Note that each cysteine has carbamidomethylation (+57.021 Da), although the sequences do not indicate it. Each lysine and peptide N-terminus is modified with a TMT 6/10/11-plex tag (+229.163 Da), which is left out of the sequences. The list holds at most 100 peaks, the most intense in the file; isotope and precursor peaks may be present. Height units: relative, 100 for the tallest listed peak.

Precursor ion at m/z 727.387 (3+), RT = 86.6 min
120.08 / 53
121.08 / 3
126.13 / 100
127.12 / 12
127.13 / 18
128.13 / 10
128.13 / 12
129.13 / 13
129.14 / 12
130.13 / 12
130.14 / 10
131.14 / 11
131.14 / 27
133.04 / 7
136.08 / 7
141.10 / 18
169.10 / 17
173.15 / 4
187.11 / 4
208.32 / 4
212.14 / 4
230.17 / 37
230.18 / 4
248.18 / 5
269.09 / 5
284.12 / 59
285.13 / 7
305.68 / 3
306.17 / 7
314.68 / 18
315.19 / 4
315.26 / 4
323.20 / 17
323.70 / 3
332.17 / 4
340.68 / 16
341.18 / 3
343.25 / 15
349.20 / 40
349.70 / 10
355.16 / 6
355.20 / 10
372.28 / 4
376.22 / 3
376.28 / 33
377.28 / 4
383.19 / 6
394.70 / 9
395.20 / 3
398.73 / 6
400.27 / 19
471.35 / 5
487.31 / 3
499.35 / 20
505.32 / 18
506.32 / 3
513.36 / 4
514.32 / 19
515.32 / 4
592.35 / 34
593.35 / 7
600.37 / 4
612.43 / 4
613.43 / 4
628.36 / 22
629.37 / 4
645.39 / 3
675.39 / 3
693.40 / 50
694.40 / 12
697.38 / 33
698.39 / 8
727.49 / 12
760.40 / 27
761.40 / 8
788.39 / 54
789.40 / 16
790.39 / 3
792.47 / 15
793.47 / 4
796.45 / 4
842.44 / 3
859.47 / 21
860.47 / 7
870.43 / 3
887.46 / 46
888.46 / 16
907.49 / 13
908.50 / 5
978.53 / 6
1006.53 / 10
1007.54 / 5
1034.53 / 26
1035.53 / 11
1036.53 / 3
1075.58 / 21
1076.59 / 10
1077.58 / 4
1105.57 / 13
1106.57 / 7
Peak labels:
376.28  y1
505.32  y2
592.35  y3
693.40  y4
792.47  y5
907.49  y6
978.53  y7
1075.58  y8
343.25  b1
400.27  b2
514.32  b3
628.36  b4
788.39  b5
887.46  b6
1034.53  b7
1105.57  b8
487.31  y2-H2O
675.39  y4-H2O
870.43  b6-NH3
315.26  a1
372.28  a2
600.37  a4
760.40  a5
859.47  a6
1006.53  a7
1077.58  a8
141.10  AP-CO internal
169.10  AP internal
284.12  PAD internal
355.16  APAD internal
383.19  PADV internal
120.08  Imm-F
133.04  Imm-C(cam)
230.17  intact tag
126.13  reporter
127.12  reporter
127.13  reporter
128.13  reporter
128.13  reporter
129.13  reporter
129.14  reporter
130.13  reporter
130.14  reporter
131.14  reporter
131.14  reporter
121.08  Imm-F iso1
285.13  PAD internal iso1
377.28  y1 iso1
506.32  y2 iso1
515.32  b3 iso1
593.35  y3 iso1
629.37  b4 iso1
694.40  y4 iso1
761.40  a5 iso1
789.40  b5 iso1
790.39  b5 iso2
793.47  y5 iso1
860.47  a6 iso1
888.46  b6 iso1
908.50  y6 iso1
1007.54  a7 iso1
1035.53  b7 iso1
1036.53  b7 iso2
1076.59  y8 iso1
1106.57  b8 iso1
Best match: LGNNCVFAPADVTSEK
P(correct): 99%
Also possible: n/a
Chemical formula: C89[13C]8H156N22[15N]2O30S | Monoisotopic mass: 2179.1349 Da | Neutral mass: 2179.139 Da

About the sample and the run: The sample comes from Homo sapiens. Sample conditions: run type: fraction series; material: cells; fraction: 5. The sample was digested using trypsin. The instrument in this experiment was Q Exactive HF; ions were fragmented by HCD.